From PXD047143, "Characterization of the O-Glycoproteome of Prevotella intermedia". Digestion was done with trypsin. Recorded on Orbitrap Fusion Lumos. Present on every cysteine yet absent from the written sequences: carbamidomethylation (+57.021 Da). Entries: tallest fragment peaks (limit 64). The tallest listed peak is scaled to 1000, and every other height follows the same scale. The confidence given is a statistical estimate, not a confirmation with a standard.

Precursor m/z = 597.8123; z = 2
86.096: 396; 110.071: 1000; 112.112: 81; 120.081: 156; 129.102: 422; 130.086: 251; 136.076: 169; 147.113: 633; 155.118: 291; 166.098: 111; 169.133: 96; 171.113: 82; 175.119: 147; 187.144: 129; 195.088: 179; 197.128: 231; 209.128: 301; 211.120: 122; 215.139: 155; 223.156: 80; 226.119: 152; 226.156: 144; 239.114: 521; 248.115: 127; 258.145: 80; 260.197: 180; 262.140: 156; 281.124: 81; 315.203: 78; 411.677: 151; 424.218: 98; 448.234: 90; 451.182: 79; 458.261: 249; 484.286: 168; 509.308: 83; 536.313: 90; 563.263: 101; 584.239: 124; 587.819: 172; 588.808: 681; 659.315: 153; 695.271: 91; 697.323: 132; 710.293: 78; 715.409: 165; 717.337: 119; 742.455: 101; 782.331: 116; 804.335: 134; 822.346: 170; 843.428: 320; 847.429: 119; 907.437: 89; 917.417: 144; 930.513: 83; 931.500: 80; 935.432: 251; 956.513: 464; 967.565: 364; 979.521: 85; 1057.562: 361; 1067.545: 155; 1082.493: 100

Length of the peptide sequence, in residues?
Residue count: 10.

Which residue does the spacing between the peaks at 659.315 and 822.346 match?
The gap amounts to 163.031; the matching residue is methionine (M) with dioxidation at residue mass 163.030.

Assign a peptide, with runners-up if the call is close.
HTISGYM[Dioxidation]LIK
How sure: 90%

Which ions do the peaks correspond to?
* 86.096 = Imm-L/I
* 110.071 = Imm-H
* 129.102 = y1-H2O
* 130.086 = y1-NH3
* 136.076 = Imm-Y
* 147.113 = y1
* 187.144 = int(TI-CO)
* 197.128 = int(TI-H2O)
* 211.120 = a2
* 215.139 = int(TI)
* 239.114 = b2
* 258.145 = int(ISG)
* 260.197 = y2
* 411.677 = b7++
* 536.313 = y4
* 588.808 = parent-H2O++
* 659.315 = b6
* 804.335 = b7-H2O
* 822.346 = b7
* 843.428 = y7
* 907.437 = a8
* 917.417 = b8-H2O
* 935.432 = b8
* 956.513 = y8
* 1057.562 = y9

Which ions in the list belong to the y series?
y1, y2, y4, y7, y8 and y9.

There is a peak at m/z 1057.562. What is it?
The peak at m/z 1057.562 belongs to y9, i.e. the last 9 residues (TISGYMLIK), charge 1+.

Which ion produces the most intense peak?
The signal at m/z 110.071 corresponds to Imm-H, namely the immonium ion of histidine.